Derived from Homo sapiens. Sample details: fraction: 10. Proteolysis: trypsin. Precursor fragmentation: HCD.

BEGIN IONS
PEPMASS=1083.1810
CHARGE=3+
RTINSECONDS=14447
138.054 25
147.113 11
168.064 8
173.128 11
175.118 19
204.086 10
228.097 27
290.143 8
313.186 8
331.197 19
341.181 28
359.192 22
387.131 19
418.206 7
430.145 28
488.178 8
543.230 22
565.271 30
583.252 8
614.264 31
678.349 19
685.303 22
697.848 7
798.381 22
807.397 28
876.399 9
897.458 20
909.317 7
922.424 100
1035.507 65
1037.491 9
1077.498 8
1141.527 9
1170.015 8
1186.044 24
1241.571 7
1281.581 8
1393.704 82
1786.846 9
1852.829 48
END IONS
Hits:
- QQTHMLDVMQDHFSRASSIIDELFQDR: probable, 90%
Formula: C138H215N41O46S2
Precursor error: +0.8 ppm
Bonds covered: 9 of 26
Protein match: Clusterin (CLU, P10909)
Species: Homo sapiens
Order taken from the database: Q1-R15, A16-I19
Ions assigned:
| m/z | ion |
|---|---|
| 175.12 | y1 |
| 290.14 | y2 |
| 418.21 | y3 |
| 565.27 | y4 |
| 678.35 | y5 |
| 807.40 | y6 |
| 922.42 | y7 |
| 1035.51 | y8 |
| 1393.70 | y12 |
| 1077.50 | precursor-NH3³⁺ |
| 359.19 | int. ASSI |